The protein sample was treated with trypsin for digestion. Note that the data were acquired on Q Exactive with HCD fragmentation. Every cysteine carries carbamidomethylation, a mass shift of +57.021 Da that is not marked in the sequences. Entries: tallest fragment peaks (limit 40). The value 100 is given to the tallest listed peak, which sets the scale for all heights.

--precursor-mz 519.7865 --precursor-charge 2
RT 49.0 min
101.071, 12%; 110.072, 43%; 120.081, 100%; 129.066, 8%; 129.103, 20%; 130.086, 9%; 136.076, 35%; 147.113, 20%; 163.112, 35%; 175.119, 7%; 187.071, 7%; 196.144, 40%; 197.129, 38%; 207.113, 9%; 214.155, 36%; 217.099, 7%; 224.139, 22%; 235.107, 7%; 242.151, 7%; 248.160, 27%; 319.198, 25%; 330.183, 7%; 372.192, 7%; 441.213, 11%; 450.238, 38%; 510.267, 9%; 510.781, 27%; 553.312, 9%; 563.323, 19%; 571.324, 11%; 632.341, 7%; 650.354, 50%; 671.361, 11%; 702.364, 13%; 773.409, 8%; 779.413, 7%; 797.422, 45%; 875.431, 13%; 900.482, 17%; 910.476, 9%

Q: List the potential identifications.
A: QLFSIMATK (99%)

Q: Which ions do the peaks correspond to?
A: 101.071 a1, 120.081 immonium F, 129.103 y1-H2O, 130.086 y1-NH3, 147.113 y1, 207.113 int(FS-CO), 214.155 a2, 217.099 int(FS-H2O), 224.139 b2-H2O, 235.107 int(FS), 242.151 b2, 248.160 y2, 319.198 y3, 372.192 b3-NH3, 450.238 y4, 510.781 parent-H2O²⁺, 563.323 y5, 571.324 b5-H2O, 632.341 y6-H2O, 650.354 y6, 702.364 b6-H2O, 773.409 b7-H2O, 779.413 y7-H2O, 797.422 y7, 875.431 b8-NH3

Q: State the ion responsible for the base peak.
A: The m/z 120.081 peak is immonium F, meaning the immonium ion of phenylalanine.